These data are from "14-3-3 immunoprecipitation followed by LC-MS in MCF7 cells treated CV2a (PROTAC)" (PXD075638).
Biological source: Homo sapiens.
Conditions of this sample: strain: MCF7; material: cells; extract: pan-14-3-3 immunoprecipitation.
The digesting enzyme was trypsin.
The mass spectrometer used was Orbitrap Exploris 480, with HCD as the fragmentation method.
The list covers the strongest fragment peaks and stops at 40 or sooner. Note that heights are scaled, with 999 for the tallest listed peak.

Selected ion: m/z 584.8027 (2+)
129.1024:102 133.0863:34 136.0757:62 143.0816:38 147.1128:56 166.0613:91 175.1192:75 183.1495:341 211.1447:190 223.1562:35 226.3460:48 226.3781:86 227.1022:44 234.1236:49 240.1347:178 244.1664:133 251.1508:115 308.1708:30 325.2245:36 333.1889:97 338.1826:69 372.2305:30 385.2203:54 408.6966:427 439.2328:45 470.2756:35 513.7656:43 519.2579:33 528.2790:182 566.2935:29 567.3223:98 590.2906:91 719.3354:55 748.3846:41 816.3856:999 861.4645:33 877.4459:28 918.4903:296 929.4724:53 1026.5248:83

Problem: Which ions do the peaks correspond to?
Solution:
143.0816 b2
175.1192 y1
183.1495 internal-PL-CO
211.1447 internal-PL
227.1022 internal-PE
240.1347 b3
333.1889 y3
408.6966 y8++
513.7656 y10++
519.2579 y5
590.2906 y6
719.3354 y7
816.3856 y8
929.4724 y9
1026.5248 y10

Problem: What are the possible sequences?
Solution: AAPLPEAADGTR
P(correct): 99%